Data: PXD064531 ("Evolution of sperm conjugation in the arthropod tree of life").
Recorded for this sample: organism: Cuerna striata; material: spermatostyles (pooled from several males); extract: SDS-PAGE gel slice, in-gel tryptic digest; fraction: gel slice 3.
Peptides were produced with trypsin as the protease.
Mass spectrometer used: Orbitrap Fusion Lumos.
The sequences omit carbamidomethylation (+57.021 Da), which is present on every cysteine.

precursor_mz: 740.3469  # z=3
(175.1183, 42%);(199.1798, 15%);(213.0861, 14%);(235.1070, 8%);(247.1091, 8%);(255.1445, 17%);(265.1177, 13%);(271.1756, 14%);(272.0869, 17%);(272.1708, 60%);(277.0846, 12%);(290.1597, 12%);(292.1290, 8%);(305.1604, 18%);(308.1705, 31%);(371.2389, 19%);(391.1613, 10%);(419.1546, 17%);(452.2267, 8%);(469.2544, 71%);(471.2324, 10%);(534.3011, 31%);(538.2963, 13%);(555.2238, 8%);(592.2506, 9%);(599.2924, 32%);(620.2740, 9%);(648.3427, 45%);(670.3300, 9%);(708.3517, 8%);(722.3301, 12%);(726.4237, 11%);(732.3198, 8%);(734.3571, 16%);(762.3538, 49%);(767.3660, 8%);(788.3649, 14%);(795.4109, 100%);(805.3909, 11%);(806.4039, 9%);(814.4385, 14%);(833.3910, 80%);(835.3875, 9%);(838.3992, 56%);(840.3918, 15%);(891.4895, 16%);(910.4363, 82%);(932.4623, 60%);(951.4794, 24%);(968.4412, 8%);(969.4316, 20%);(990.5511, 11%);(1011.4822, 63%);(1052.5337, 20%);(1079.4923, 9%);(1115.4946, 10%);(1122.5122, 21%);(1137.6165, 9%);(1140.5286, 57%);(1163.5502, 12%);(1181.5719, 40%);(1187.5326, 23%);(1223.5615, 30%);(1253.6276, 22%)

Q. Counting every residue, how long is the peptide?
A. Residue count: 18.

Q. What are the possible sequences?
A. GIHYQYAVM[Oxidation]ETDFNYVPR
P(correct): 99%

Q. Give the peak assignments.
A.
  795.41 y6
  910.44 y7
  833.39 b7
  1011.48 y8
  932.46 b8
  272.17 y2
  1140.53 y9
  762.35 b6
  648.34 y5
  175.12 y1
  599.29 b5
  308.17 b3
  534.30 y4
  1223.56 y10-CH4SO
  1122.51 y9-H2O
  371.24 y3
  255.14 y2-NH3
  734.36 a6
  277.08 int. M[Oxidation]E
  290.16 b3-H2O
  805.39 a7
  471.23 b4
  1079.49 b9
  592.25 int. HYQY
  235.11 int. YA
  292.13 int. YQ
  247.11 int. VM[Oxidation]

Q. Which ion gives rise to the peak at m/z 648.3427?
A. You are looking at y5 at m/z 648.3427, which corresponds to the last 5 residues (NYVPR), charge 1+.